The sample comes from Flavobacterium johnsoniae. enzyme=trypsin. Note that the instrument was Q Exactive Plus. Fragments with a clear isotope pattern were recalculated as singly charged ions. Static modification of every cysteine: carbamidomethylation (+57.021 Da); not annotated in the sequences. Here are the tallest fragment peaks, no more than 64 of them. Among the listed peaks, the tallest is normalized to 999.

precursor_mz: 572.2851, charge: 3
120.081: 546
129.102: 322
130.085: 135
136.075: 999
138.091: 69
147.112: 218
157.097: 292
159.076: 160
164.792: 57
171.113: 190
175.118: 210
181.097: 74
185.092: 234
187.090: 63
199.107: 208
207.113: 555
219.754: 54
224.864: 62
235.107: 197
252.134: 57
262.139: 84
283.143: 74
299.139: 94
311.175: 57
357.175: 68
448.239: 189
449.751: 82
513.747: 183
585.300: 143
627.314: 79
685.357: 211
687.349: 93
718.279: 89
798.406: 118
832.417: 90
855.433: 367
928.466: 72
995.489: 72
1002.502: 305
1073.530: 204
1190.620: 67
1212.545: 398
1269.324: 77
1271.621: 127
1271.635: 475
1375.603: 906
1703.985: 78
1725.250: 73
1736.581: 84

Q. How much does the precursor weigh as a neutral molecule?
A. With 1.00728 as the proton mass, (m/z − 1.00728) × 3 = 1713.833 Da.

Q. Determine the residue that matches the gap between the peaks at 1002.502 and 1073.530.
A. Peak-to-peak difference 71.028; matches alanine (A), residue mass 71.037.

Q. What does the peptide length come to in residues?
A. It contains 17 residues.

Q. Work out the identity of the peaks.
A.
mz,ion
120.08,imm F
129.10,y1-18
130.09,y1-17
147.11,y1
157.10,a2
185.09,b2
262.14,y2
357.18,int PTGT
448.24,y4
585.30,y5
627.31,y12-18(2+)
798.41,y7
855.43,y8
1002.50,y9
1073.53,y10
1271.64,y12

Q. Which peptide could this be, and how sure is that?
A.
- SPTGTPTAFGNVHSVDK (prob. 99%)

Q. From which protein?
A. Outer membrane protein beta-barrel domain-containing protein (Fjoh_1311, A5FKD0), residues 180 to 196.

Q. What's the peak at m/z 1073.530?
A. m/z 1073.530 is y10: the last 10 residues (AFGNVHSVDK), charge 1+.